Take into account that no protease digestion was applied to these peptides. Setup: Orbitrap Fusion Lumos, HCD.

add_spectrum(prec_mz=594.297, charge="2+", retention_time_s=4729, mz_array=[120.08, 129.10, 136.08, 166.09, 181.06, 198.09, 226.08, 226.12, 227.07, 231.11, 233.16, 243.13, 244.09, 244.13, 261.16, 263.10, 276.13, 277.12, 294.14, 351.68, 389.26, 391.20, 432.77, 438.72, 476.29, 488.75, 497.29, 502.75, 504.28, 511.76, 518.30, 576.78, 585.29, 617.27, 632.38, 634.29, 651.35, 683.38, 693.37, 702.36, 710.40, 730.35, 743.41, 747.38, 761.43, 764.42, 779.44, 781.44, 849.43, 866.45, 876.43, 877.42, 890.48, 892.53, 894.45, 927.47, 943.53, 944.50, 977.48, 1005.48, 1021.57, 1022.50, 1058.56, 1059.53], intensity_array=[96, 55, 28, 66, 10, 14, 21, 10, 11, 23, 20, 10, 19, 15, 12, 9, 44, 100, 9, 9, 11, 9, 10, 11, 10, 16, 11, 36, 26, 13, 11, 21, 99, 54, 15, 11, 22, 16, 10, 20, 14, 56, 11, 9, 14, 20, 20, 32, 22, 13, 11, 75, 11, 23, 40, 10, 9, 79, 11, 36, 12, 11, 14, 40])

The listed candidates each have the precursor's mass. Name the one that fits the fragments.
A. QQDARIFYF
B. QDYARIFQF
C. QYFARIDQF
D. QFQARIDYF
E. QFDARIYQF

The answer is B. The b and y ions that match come to 4 for A, 12 for B, 6 for C, 5 for D and 7 for E.

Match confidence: very strong
Assigned peaks: 120.08 = F immonium | 136.08 = Y immonium | 166.09 = y1 | 226.08 = b2-H2O | 227.07 = b2-NH3 | 233.16 = internal IF-CO | 244.09 = b2 | 261.16 = internal IF | 276.13 = y2-H2O | 277.12 = y2-NH3 | 294.14 = y2 | 438.72 = b7-H2O++ | 502.75 = b8-H2O++ | 511.76 = b8++ | 585.29 = p-H2O++ | 617.27 = b5-NH3 | 634.29 = b5 | 693.37 = y5-NH3 | 710.40 = y5 | 730.35 = b6-NH3 | 747.38 = b6 | 781.44 = y6 | 866.45 = a7 | 876.43 = b7-H2O | 877.42 = b7-NH3 | 894.45 = b7 | 927.47 = y7-NH3 | 944.50 = y7 | 1005.48 = b8-NH3 | 1022.50 = b8 | 1059.53 = y8
Probable co-eluting peptide: KDFIKFIEF [z=2] - 244.13 = b2 | 391.20 = b3 | 504.28 = b4 | 632.38 = b5 | 683.38 = y5 | 779.44 = b6 | 892.53 = b7 | 943.53 = y7 | 1021.57 = b8 | 1058.56 = y8